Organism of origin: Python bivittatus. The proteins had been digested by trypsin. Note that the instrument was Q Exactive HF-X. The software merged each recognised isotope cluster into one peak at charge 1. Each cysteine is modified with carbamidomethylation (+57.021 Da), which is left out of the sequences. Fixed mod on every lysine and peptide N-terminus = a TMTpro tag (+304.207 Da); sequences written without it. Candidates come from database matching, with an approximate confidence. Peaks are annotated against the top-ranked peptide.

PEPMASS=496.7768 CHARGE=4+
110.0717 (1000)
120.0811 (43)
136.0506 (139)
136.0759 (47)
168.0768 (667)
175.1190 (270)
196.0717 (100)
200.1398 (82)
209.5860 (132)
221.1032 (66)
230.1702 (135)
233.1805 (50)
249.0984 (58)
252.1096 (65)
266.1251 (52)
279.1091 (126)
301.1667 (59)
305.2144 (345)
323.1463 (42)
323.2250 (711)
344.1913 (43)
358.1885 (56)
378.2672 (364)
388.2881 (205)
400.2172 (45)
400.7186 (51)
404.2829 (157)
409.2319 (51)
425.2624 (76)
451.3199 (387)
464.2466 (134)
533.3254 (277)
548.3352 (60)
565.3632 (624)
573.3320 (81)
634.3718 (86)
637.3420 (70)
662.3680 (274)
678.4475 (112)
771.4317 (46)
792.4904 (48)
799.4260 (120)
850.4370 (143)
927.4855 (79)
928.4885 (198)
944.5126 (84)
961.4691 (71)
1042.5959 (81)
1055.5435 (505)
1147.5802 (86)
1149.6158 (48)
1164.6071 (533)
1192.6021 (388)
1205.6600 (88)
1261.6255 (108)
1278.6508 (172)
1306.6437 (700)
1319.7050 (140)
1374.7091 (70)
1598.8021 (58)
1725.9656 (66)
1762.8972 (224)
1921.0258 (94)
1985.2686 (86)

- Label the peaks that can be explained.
  451.3199 y1 +K
565.3632 y2 +N
678.4475 y3 +I
792.4904 y4 +N
404.2829 b1 +V
533.3254 b2 +E
662.3680 b3 +E
799.4260 b4 +H
400.2172 b4(2+)
927.4855 b5 +Q
464.2466 b5(2+)
1055.5435 b6 +Q
1192.6021 b7 +H
1306.6437 b8 +N
548.3352 y2-17
634.3718 a3
771.4317 a4
1164.6071 a7
1278.6508 a8
252.1096 int HN
266.1251 int HQ
110.0717 immonium H
305.2144 intact tag

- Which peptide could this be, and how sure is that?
  VEEHQQHNINK, 99%

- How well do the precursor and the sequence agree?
  Theory gives m/z 496.7769; the error is then -0.1 ppm.

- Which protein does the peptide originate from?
  Protein Wiz isoform X1 (WIZ, A0A9F5MU26), residues 1980 to 1990.

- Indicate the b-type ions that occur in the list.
  b1, b2, b3, b4, b5, b6, b7 and b8.